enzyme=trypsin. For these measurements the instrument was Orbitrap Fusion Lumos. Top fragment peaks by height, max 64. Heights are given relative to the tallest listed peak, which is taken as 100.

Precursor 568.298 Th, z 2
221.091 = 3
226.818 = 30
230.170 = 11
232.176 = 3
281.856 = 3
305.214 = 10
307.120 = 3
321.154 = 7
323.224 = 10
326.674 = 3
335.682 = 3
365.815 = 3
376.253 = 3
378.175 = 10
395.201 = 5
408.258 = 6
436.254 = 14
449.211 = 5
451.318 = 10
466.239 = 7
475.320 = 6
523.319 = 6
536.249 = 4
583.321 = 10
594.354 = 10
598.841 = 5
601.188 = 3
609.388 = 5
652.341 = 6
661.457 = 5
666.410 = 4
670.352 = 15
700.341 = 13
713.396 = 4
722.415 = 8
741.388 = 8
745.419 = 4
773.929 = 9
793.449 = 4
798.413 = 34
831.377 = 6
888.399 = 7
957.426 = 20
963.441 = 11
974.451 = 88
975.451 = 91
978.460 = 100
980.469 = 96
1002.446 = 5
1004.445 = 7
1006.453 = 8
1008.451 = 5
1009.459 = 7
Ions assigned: 798.413 b5, 670.352 b3, 436.254 b1, 700.341 y6, 583.321 b2, 378.175 y3-NH3, 305.214 cleaved tag, 741.388 b4, 321.154 y2-NH3, 466.239 y4, 652.341 b3-H2O, 408.258 a1, 449.211 y4-NH3, 395.201 y3, 536.249 y5-NH3, 713.396 a4
Candidate peptides:
- [TMTpro]-MFSAGYR	confident
Intensity explained: 21%; Backbone bonds with an ion: 5 of 6; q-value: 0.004; Precursor neutral mass: 1134.581 Da; Specificity: one end was not made by the enzyme